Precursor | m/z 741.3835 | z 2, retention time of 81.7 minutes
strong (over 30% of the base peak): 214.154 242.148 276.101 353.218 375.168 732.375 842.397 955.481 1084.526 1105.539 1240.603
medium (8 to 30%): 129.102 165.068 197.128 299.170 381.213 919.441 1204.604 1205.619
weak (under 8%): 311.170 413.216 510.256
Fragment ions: 413.22 y3+ | 842.40 y7+ | 955.48 y8+ | 1084.53 y9+ | 1240.60 y11+ | 242.15 b2+ | 299.17 b3+ | 129.10 y1-H2O+ | 381.21 b4-NH3+ | 510.26 b5-NH3+ | 214.15 a2+ | 732.38 p-H2O++
Rank 1: QLGVELTAEQHEK
Assignment confidence: confident, 99%
Formula: C63H104N18O23
Calculated mass: 1480.7522 Da
Precursor mass error: +0.2 ppm
Share of listed intensity explained: 64%
Cleavages seen: 6 of 12
Source protein: Ribosomal RNA small subunit methyltransferase G (rsmG, P0A124)
Protein positions: 19-31
Order taken from the database: Q1-L2, T7-Q10, H11-K13

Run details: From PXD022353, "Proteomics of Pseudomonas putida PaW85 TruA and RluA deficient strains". Sample: Pseudomonas putida KT2440. Sample details: strain: PaW85 (KT2440 isogenic); material: whole cells; genotype: rluA deletion; medium: M9 glucose + casamino acids; time: mid-log phase. Enzymatic digestion was performed using trypsin. Instrument: LTQ Orbitrap XL.